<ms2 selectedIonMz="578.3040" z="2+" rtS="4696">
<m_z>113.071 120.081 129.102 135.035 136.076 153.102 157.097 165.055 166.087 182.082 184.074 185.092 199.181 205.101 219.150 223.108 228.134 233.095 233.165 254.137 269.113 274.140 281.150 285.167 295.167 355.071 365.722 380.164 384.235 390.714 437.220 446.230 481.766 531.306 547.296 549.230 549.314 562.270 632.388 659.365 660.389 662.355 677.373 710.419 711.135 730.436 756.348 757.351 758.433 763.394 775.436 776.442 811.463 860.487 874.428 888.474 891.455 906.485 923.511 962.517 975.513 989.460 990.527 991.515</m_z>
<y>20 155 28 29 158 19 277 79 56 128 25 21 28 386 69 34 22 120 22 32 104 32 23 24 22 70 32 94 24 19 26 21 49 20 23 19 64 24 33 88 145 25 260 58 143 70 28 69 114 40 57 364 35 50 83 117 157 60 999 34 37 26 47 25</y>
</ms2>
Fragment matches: [(166.09, "y1"), (549.31, "y4"), (677.37, "y5"), (776.44, "y6"), (923.51, "y7"), (233.10, "b2"), (380.16, "b3"), (763.39, "b6"), (891.46, "b7"), (446.23, "b7(2+)"), (990.53, "b8"), (531.31, "y4-18"), (906.49, "y7-17"), (874.43, "b7-17"), (437.22, "b7-18(2+)"), (205.10, "a2"), (228.13, "internal-VQ"), (285.17, "internal-QR"), (384.24, "internal-VQR"), (120.08, "imm. F")]
Assignment: TMFVQRQVF
Confidence in the match: 99%
Modifications: none | Molecular formula: C53H82N14O13S | Monoisotopic mass: 1154.5906 Da | Neutral mass: 1154.593 Da | Order taken from the database: T1-M2

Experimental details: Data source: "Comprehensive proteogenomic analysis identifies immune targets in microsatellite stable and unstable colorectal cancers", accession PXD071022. Source species: Homo sapiens. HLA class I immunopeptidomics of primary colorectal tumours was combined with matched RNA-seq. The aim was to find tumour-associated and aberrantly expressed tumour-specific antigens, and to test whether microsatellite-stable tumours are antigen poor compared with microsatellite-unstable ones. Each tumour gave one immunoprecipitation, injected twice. Conditions of this sample: material: primary tumor tissue (colon); clinical group: colorectal adenocarcinoma; extract: HLA class I peptides (W6/32 immunoprecipitation). Which protease was used? None; the peptides were measured undigested. Measurements were performed with Orbitrap Ascend as the instrument.